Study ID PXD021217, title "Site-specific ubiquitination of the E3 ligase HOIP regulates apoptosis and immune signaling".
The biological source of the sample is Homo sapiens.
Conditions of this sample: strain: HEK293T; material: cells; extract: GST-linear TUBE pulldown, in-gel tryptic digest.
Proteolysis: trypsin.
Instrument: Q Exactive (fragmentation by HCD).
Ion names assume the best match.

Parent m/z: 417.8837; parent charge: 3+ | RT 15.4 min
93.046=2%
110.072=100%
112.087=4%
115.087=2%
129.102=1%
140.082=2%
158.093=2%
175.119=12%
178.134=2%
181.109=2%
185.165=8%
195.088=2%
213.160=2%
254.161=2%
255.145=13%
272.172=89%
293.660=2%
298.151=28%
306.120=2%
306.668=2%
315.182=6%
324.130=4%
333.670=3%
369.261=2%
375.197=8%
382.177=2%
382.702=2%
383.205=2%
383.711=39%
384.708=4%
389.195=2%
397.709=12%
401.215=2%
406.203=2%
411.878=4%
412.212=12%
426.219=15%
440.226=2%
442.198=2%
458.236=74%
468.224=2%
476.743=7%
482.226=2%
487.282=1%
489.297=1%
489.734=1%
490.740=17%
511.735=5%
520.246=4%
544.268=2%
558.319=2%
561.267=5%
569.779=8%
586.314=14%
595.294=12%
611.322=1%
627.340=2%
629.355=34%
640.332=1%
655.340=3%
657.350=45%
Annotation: 110.07 = H immonium, 112.09 = R-NH3 immonium, 158.09 = y1-NH3, 175.12 = y1, 185.17 = a2, 195.09 = int HG, 213.16 = b2, 254.16 = y2-H2O, 255.15 = y2-NH3, 272.17 = y2, 293.66 = b5²⁺, 298.15 = y5²⁺, 306.12 = int HGE-H2O, 324.13 = int HGE, 333.67 = y6²⁺, 369.26 = b3, 382.18 = y7-NH3²⁺, 383.21 = y3-H2O, 389.20 = b7-NH3²⁺, 397.71 = b7²⁺, 401.22 = y3, 411.88 = parent-H2O³⁺, 412.21 = parent-NH3³⁺, 426.22 = b8²⁺, 440.23 = y4-H2O, 442.20 = y8²⁺, 458.24 = y4, 482.23 = b9-NH3²⁺, 490.74 = b9²⁺, 511.74 = y9-NH3²⁺, 520.25 = y9²⁺, 558.32 = a5, 561.27 = y10-NH3²⁺, 569.78 = y10²⁺, 586.31 = b5, 595.29 = y5, 629.36 = a6, 657.35 = b6
Suggested sequence: LVRCNAHGEPR - strong, 90%
From protein: E3 ubiquitin-protein ligase RNF31 (RNF31, Q96EP0); Position in protein: 56-66; Species: Homo sapiens